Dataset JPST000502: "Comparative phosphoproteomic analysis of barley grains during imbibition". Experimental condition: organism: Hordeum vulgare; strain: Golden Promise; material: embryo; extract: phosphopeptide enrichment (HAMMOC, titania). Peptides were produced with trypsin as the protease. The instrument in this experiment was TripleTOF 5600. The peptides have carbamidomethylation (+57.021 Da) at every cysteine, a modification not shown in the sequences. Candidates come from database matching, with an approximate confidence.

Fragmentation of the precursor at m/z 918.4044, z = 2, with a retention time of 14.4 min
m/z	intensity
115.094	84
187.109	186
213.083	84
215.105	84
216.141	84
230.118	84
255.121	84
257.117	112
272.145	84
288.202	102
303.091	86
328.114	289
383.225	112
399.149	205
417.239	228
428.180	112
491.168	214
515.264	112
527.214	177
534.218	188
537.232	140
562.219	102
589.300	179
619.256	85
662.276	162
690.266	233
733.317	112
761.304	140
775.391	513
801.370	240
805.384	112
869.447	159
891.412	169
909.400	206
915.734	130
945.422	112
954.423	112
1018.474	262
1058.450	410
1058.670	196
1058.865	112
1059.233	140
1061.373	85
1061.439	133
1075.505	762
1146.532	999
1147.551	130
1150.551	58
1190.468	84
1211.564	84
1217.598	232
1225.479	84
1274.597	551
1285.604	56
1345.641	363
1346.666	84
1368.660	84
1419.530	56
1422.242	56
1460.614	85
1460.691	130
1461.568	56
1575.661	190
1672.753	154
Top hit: YPDDAGAAGGADSVGDELR
P(correct): 99%
Elemental formula: C75H114N22O32; Theoretical neutral mass: 1834.7969 Da; Intensity explained: 58%
Fragment annotation: 187.11 internal-SV, 288.20 y2, 328.11 internal-PDD, 399.15 internal-PDDA, 417.24 y3, 491.17 b4, 534.22 a5, 562.22 b5, 589.30 y5, 662.28 a7, 690.27 b7, 733.32 a8, 761.30 b8, 775.39 y7, 909.40 precursor-H2O++, 1018.47 y10, 1075.51 y11, 1146.53 y12, 1217.60 y13, 1274.60 y14, 1345.64 y15, 1575.66 y17, 1672.75 y18